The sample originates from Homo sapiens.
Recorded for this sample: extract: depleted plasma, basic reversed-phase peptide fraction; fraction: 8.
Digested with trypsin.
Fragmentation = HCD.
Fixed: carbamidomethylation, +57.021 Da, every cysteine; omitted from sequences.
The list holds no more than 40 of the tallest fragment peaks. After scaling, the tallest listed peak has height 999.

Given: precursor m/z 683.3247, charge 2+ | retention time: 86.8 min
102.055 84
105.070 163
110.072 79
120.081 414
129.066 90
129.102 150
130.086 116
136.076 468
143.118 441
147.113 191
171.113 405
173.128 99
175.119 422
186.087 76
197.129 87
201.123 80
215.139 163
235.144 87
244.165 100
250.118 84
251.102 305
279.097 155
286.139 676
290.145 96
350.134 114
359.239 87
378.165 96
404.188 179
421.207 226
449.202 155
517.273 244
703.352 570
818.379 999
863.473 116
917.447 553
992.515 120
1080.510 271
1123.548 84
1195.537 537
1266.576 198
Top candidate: VAN(deam)YVDWINDR (0.99)
Modified residues: deamidation on N3
Molecular formula: C61H88N16O20
Calculated monoisotopic mass: 1364.6361 Da
Precursor error: -0.9 ppm
Intensity explained: 74%
Cleavages seen: 10 of 10
Protein: Hepatocyte growth factor activator serine protease (HGFAC, Q04756)
Location: 634-644
Species: Homo sapiens
Order not fixed by the main ion series: none
Matched peaks: 175.119 [y1], 290.145 [y2], 404.188 [y3], 517.273 [y4], 703.352 [y5], 818.379 [y6], 917.447 [y7], 1080.510 [y8], 1195.537 [y9], 1266.576 [y10], 171.113 [b2], 286.139 [b3], 449.202 [b4], 143.118 [a2], 421.207 [a4], 251.102 [int(N(deam)Y-CO)], 279.097 [int(N(deam)Y)], 350.134 [int(AN(deam)Y)], 378.165 [int(N(deam)YV)], 136.076 [Imm-Y]